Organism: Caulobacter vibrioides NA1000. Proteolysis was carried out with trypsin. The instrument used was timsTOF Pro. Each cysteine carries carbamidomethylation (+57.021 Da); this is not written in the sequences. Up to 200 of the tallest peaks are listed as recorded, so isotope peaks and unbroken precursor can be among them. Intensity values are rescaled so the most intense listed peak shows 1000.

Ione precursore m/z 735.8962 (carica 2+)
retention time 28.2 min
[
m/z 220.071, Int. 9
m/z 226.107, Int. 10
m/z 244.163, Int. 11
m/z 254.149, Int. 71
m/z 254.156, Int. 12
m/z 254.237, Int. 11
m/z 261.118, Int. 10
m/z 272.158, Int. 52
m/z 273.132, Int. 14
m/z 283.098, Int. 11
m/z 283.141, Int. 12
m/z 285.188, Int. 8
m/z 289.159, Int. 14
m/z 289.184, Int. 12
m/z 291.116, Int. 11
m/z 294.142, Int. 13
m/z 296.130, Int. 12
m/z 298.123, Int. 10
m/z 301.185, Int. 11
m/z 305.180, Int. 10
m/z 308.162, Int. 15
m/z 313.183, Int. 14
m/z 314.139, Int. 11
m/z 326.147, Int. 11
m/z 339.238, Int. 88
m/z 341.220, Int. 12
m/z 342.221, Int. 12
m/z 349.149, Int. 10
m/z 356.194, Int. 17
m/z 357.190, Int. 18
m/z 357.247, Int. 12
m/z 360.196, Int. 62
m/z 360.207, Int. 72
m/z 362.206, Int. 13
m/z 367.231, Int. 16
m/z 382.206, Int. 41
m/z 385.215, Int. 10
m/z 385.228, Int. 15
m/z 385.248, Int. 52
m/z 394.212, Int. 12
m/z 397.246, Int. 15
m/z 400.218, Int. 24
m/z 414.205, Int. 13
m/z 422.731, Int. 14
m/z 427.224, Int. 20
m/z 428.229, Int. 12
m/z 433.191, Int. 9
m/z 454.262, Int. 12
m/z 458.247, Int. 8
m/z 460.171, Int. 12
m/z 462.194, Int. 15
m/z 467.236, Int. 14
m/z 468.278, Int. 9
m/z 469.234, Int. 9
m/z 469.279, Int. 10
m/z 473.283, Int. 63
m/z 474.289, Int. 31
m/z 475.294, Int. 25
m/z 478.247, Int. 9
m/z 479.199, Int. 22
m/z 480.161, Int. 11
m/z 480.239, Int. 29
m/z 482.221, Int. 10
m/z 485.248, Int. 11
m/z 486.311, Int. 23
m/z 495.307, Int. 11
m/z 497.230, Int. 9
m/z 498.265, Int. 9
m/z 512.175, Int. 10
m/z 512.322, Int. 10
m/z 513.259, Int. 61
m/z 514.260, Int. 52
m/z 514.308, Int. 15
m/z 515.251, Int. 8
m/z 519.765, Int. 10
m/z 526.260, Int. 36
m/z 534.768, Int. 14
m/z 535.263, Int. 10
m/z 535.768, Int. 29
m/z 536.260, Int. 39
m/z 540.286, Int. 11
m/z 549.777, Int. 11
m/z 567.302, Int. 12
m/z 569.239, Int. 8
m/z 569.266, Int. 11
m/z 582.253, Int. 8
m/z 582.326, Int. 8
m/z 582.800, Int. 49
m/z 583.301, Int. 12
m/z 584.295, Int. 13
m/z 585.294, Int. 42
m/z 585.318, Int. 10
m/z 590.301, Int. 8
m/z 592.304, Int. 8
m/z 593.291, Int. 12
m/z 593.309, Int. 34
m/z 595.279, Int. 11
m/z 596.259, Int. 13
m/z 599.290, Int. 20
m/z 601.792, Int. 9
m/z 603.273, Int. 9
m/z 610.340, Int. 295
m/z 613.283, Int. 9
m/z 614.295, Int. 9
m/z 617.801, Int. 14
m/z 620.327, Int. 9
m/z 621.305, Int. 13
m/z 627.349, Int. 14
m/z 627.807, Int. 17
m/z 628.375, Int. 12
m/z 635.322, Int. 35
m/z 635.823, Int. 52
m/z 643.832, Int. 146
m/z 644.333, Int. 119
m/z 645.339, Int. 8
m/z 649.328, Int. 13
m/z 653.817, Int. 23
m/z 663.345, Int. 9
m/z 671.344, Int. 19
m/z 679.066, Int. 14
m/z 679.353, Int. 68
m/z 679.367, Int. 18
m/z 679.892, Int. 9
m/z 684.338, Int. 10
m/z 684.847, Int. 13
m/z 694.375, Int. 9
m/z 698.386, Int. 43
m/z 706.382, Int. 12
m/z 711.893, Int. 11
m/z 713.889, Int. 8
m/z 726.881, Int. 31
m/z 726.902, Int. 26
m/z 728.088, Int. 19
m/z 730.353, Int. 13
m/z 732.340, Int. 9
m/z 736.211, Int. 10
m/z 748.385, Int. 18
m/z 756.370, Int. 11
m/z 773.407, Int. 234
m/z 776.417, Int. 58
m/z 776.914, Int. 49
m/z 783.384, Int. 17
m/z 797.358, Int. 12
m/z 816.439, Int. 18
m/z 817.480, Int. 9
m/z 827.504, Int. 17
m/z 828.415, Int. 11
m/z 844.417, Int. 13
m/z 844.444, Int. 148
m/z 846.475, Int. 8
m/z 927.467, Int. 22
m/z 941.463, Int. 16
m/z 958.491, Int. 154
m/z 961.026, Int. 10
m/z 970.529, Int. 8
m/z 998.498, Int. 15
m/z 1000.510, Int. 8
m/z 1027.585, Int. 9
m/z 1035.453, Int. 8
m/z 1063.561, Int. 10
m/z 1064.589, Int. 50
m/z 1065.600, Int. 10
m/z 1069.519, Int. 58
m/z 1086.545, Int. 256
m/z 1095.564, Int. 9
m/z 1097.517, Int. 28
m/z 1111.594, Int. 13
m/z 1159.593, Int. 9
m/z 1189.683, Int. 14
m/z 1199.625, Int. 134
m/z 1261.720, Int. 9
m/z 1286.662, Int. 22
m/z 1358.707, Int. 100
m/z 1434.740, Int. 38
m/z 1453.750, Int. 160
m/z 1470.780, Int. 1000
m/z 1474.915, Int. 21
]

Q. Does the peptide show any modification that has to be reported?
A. No modification to report.

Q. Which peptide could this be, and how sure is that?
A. IASIQNAYHLANR
P(correct): 0.99

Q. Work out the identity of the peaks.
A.
289.159	y2
360.196	y3
473.283	y4
610.340	y5
773.407	y6
844.444	y7
422.731	y7++
958.491	y8
1086.545	y9
1199.625	y10
1286.662	y11
643.832	y11++
679.353	y12++
272.158	b3
385.248	b4
627.349	b6
698.386	b7
998.498	b9
1111.594	b10
593.309	y5-NH3
756.370	y6-NH3
414.205	y7-NH3++
941.463	y8-NH3
1069.519	y9-NH3
535.263	y9-NH3++
635.322	y11-NH3++
254.149	b3-H2O
367.231	b4-H2O
844.417	b8-NH3
582.800	b11-H2O++
244.163	a3
357.247	a4
726.881	p-H2O++
1470.780	p
349.149	internal NAY
356.194	internal IQN
400.218	internal ASIQ
485.248	internal AYHL
474.289	y4 13C
583.301	b11-H2O++ 13C
635.823	y11-NH3++ 13C
644.333	y11++ 13C

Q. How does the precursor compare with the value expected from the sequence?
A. With a calculated m/z of 735.8942, the error comes to +2.7 ppm.

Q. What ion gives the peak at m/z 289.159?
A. The peak at m/z 289.159 is assigned to y2, which represents the last 2 residues (NR), charge 1+.

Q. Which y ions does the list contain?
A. y2, y3, y4, y5, y6, y7, y8, y9, y10, y11 and y12.